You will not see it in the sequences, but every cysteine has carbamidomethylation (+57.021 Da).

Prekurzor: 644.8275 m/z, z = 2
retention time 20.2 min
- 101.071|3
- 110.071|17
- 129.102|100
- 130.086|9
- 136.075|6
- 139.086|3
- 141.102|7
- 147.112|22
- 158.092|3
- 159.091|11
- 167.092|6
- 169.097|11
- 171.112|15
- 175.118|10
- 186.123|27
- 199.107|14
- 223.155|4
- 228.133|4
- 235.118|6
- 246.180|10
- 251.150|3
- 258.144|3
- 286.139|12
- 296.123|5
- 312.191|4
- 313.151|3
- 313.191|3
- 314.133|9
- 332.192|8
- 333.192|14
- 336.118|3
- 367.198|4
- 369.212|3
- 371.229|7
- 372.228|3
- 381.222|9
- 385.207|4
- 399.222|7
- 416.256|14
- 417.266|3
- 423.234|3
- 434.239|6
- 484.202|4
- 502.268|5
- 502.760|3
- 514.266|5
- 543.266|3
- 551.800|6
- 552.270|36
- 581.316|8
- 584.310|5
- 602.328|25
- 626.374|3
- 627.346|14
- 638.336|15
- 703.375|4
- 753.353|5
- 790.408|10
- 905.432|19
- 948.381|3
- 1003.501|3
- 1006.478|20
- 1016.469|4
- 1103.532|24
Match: GKPTDSTPATWK [0.99]
Mods: none
Molecular formula: C57H89N15O19
Theoretical neutral mass: 1287.6459 Da
Precursor error: -4.2 ppm
Bond coverage: 9 of 11
From protein: H/ACA ribonucleoprotein complex subunit DKC1 (DKC1, O60832)
Location: 402-413
Protein's organism: Homo sapiens
Peak identities: y1-H2O at 129.102, y1-NH3 at 130.086, y1 at 147.112, imm(W) at 159.091, b2-NH3 at 169.097, b2 at 186.123, internal STP at 286.139, internal PTD-H2O at 296.123, internal PTD at 314.133, y2 at 333.192, b4-NH3 at 367.198, y3 at 434.239, y10-H2O(2+) at 543.266, y10(2+) at 552.270, y5 at 602.328, y6 at 703.375, y7 at 790.408, y8 at 905.432, y9 at 1006.478, y10 at 1103.532

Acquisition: Sampled organism(s): Homo sapiens. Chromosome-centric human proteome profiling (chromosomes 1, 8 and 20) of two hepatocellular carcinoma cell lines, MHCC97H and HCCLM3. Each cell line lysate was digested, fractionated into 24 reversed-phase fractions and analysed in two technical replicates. Sample conditions: run type: fraction series; strain: MHCC97H; material: cells; health: hepatocellular carcinoma; method: Q Exactive, data-dependent LC-MS/MS. MS/MS fragmentation: HCD.